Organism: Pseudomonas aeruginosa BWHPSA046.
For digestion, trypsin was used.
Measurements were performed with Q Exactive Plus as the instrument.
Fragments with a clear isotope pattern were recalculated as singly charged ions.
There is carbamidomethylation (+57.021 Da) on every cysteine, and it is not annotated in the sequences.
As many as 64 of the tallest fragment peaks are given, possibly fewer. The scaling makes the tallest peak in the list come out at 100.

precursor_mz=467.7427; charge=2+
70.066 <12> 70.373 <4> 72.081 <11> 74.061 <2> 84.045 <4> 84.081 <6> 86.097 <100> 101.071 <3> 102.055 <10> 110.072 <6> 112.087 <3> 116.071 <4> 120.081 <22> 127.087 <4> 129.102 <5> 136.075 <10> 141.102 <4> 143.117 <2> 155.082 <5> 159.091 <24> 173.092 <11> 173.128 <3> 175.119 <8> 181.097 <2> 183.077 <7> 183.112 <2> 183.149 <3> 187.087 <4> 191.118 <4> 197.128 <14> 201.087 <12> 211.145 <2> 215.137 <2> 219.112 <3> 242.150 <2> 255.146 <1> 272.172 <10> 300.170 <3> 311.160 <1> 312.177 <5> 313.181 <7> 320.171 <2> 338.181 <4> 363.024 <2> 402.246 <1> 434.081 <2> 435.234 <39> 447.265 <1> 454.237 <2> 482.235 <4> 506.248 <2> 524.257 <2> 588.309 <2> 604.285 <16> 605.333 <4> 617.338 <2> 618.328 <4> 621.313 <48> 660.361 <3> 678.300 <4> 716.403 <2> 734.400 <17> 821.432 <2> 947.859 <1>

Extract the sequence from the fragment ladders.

Precursor m/z 467.7427 at 2+ works out to 933.471 Da neutral mass.

y ladder from the C-terminus, baseline water + proton = 19.018:
y1 116.071: +97.053 = P
y2 272.172: +156.101 = R
y3 435.234: +163.062 = Y
y4 621.313: +186.079 = W
y5 734.400: +113.087 = L/I
Delta mass, final y ion to intact peptide (MH+): 200.08 = a gap that may be A + E (this step gives no order)

So far the sequence reads (200.08 Da)LWYRP, with masses in place of the unread parts. Any L could be I.

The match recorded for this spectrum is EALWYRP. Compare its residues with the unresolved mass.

The gap of 200.08 is EA, calculated 200.080.
The peptide's calculated mass is 933.471 Da.

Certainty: near certain, 98%
Ions assigned: 116.071: y1+ +P | 272.172: y2+ +R | 435.234: y3+ +Y | 621.313: y4+ +W | 311.160: y4++ | 734.400: y5+ +L | 201.087: b2+ +EA | 255.146: y2-NH3+ | 604.285: y4-NH3+ | 183.077: b2-H2O+ | 482.235: b4-H2O+ | 102.055: a1+ | 173.092: a2+ | 300.170: int(LW) | 320.171: int(YR) | 506.248: int(WYR) | 70.066: immonium P | 84.045: immonium E-H2O | 86.097: immonium L/I | 112.087: immonium R-NH3 | 136.075: immonium Y | 159.091: immonium W